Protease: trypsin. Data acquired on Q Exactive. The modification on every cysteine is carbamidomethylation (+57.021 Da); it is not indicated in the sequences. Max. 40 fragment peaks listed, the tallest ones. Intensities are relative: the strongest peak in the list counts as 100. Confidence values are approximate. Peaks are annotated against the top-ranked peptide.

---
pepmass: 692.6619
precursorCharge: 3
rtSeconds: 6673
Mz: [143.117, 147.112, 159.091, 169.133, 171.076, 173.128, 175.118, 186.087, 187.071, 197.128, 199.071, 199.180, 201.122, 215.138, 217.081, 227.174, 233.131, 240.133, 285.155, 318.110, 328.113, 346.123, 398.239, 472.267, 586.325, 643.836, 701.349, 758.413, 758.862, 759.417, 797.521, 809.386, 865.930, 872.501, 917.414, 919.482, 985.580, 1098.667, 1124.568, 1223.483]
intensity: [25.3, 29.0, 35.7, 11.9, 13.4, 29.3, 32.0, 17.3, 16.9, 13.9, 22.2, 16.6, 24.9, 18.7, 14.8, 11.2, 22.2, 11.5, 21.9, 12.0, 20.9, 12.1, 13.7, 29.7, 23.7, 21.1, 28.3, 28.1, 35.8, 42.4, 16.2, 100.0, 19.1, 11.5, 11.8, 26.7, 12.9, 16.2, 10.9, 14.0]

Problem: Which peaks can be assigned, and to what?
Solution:
175.118	y1 +R
472.267	y8^2
586.325	y10^2 +ID
643.836	y11^2 +D
701.349	y12^2 +D
758.862	y13^2 +D
809.386	y14^2 +T
865.930	y15^2 +I
217.081	b2 +ES
346.123	b3 +E
199.071	b2-18
328.113	b3-18
187.071	internal-DA
197.128	internal-IT-18
199.180	internal-IL-28
215.138	internal-IT
227.174	internal-IL

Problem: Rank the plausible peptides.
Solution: {"ESEITDDDIDAILERGER": 0.99}

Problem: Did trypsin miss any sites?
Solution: 1 (after R15).

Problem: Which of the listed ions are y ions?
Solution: y1, y8, y10, y11, y12, y13, y14 and y15.

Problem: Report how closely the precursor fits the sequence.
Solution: Expected m/z 692.6624; deviation -0.8 ppm.

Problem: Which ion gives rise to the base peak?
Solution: The ion at m/z 809.386 is y14^2, corresponding to the last 14 residues (TDDDIDAILERGER), charge 2+.